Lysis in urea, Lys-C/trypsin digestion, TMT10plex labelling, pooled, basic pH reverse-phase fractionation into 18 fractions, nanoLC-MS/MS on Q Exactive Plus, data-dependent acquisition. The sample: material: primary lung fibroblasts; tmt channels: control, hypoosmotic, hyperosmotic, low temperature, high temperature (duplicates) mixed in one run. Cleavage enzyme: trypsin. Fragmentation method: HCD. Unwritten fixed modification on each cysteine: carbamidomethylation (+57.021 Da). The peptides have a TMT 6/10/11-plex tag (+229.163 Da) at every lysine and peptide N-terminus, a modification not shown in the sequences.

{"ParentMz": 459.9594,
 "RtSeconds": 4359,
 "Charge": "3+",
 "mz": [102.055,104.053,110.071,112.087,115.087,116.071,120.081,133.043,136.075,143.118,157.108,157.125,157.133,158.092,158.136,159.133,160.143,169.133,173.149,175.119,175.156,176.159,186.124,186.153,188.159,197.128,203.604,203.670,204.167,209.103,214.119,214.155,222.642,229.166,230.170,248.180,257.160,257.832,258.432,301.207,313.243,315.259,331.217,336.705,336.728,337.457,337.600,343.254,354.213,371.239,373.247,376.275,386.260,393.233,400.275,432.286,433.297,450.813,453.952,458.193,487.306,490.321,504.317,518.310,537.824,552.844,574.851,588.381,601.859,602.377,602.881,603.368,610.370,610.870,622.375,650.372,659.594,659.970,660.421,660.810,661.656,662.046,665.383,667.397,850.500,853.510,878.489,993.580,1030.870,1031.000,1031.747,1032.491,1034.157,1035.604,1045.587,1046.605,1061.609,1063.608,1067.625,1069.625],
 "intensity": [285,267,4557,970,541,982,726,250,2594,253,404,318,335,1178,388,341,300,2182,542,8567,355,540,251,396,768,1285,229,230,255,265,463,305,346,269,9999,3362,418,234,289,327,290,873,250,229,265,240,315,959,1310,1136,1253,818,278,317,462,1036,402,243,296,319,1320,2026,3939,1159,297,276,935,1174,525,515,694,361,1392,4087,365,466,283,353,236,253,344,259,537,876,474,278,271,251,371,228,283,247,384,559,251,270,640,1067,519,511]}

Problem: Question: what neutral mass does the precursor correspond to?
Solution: Computed: 1376.856 Da. Method: (m/z − 1.00728) × 3.

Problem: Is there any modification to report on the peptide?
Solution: No.

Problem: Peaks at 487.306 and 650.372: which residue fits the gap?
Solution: Gap of 163.066 observed, consistent with residue mass 163.063 for tyrosine (Y).

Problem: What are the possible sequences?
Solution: LGSYKPVR
How sure: confident, 99%

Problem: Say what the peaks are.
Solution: 112.087 -> immonium R-NH3; 136.075 -> immonium Y; 157.108 -> y1-H2O; 158.092 -> y1-NH3; 175.119 -> y1; 186.124 -> y3²⁺; 230.170 -> whole tag; 257.160 -> y2-NH3; 315.259 -> a1; 343.254 -> b1; 354.213 -> y3-NH3; 371.239 -> y3; 400.275 -> b2; 453.952 -> prec-H2O³⁺; 487.306 -> b3; 504.317 -> b5²⁺; 518.310 -> y7²⁺; 552.844 -> b6²⁺; 602.377 -> b7²⁺; 602.881 -> b7²⁺ isotope; 622.375 -> a4; 650.372 -> b4; 665.383 -> internal GSYK; 1035.604 -> y7

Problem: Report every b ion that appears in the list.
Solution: b1, b2, b3, b4, b5, b6 and b7.

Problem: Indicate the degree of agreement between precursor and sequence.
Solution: Calc. m/z 459.9588, error +1.3 ppm.